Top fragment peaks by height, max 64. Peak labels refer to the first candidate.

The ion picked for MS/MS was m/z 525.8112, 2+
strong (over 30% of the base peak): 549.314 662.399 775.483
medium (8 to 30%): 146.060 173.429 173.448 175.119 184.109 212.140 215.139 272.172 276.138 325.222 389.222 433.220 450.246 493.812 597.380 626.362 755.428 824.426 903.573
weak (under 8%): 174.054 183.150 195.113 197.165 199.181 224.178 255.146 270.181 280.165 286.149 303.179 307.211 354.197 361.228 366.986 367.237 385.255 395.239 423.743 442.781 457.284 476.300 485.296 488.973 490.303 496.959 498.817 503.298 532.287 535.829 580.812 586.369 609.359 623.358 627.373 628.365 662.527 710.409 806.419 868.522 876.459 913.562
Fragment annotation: [(175.12, "y1"), (303.18, "y3"), (450.25, "y4"), (549.31, "y5"), (662.40, "y6"), (775.48, "y7"), (903.57, "y8"), (276.14, "b2"), (389.22, "b3"), (286.15, "y3-NH3"), (433.22, "y4-NH3"), (532.29, "y5-NH3"), (212.14, "b2-CH4SO"), (325.22, "b3-CH4SO"), (361.23, "a3"), (493.81, "p-CH4SO++")]
Assignment: M[Oxidation]KILVFGAR [0.99]
Modifications: oxidation on M1; Chemical formula: C48H83N13O11S; Mass error: +2.2 ppm; Matched intensity: 55%; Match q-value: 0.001

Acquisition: Organism: Clostridioides difficile 630. Sample details: strain: 630; material: cell lysate; extract: RNA-bait pull-down eluate (streptavidin beads). The digesting enzyme was trypsin. Fragmentation by HCD; spectra measured on Orbitrap Fusion.